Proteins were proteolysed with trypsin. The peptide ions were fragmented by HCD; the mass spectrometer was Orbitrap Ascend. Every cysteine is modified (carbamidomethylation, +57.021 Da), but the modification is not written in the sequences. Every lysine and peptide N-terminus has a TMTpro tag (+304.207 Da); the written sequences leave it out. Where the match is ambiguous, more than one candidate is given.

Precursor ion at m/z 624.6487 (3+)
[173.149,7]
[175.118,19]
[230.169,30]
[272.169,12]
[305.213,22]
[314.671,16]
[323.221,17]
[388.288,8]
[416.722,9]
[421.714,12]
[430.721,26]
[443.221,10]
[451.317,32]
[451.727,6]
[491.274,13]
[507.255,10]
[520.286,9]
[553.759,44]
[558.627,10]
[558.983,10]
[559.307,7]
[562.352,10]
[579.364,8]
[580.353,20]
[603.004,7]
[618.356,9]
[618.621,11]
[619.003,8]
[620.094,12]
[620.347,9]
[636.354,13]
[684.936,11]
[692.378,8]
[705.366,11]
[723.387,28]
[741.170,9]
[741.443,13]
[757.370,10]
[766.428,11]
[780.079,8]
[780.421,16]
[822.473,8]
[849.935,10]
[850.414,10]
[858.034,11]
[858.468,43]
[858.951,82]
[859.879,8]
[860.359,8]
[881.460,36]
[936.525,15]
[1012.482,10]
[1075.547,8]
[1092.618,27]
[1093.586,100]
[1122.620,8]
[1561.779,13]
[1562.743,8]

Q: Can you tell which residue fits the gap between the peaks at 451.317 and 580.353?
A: It works out to 129.036, which fits glutamate (E) (residue mass 129.043).

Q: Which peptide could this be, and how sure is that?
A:
1. TTESHMDWEK (confident, 99%)

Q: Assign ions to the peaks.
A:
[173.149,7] ?
[175.118,19] ?
[230.169,30] ?
[272.169,12] ?
[305.213,22] tag ion
[314.671,16] ?
[323.221,17] ?
[388.288,8] ?
[416.722,9] ?
[421.714,12] b5-H2O²⁺
[430.721,26] b5²⁺
[443.221,10] ?
[451.317,32] y1
[451.727,6] ?
[491.274,13] ?
[507.255,10] ?
[520.286,9] ?
[553.759,44] b7²⁺
[558.627,10] ?
[558.983,10] ?
[559.307,7] ?
[562.352,10] y2-H2O
[579.364,8] ?
[580.353,20] y2
[603.004,7] ?
[618.356,9] ?
[618.621,11] ?
[619.003,8] ?
[620.094,12] ?
[620.347,9] ?
[636.354,13] b3
[684.936,11] ?
[692.378,8] ?
[705.366,11] b4-H2O
[723.387,28] b4
[741.170,9] ?
[741.443,13] ?
[757.370,10] ?
[766.428,11] y3
[780.079,8] ?
[780.421,16] ?
[822.473,8] ?
[849.935,10] ?
[850.414,10] ?
[858.034,11] ?
[858.468,43] ?
[858.951,82] ?
[859.879,8] ?
[860.359,8] ?
[881.460,36] y4
[936.525,15] ?
[1012.482,10] y5
[1075.547,8] ?
[1092.618,27] ?
[1093.586,100] ?
[1122.620,8] ?
[1561.779,13] ?
[1562.743,8] ?

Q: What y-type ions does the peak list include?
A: y1, y2, y3, y4 and y5.

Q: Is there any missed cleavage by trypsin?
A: No site was missed.